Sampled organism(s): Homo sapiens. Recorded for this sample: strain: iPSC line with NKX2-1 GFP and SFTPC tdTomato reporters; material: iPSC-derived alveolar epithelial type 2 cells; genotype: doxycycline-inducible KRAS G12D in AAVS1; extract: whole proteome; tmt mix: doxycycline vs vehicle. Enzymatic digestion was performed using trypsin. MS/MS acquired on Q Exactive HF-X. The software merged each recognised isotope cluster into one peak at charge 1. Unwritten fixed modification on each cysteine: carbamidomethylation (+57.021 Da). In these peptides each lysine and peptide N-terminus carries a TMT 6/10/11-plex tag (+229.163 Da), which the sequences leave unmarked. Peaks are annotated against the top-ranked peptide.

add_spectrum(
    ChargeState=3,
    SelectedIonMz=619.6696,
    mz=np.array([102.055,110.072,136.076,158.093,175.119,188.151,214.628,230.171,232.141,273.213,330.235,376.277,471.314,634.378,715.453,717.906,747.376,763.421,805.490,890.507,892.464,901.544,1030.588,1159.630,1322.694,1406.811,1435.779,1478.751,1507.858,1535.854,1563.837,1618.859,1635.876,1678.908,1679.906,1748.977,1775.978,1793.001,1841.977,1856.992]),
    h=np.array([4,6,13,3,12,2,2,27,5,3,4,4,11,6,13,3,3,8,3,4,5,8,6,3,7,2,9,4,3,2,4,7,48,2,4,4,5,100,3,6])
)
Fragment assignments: 175.119 -> y1 +R, 471.314 -> b2 +QI, 634.378 -> b3 +Y, 763.421 -> b4 +E, 892.464 -> b5 +E, 717.906 -> b8++ +ANK, 1535.854 -> b9 +T, 158.093 -> y1-NH3, 901.544 -> y6-CH4SO, 1030.588 -> y7-CH4SO, 1159.630 -> y8-CH4SO, 1322.694 -> y9-CH4SO, 1435.779 -> y10-CH4SO, 330.235 -> a1, 1507.858 -> a9, 1856.992 -> precursor, 102.055 -> immonium E, 136.076 -> immonium Y, 230.171 -> intact tag
Hits:
1. QIYEEANKTM[+15.9949]R - 99%
Modifications: oxidation on M10; Chemical formula: C74[13C]8H135N19[15N]2O25S; Precursor mass error: +0.1 ppm; Intensity explained: 38%; From protein: Crooked neck-like protein 1 (CRNKL1, Q9BZJ0); Protein positions: 733-743; Species: Homo sapiens; Order not shown by the fragments: Q1-I2, A6-K8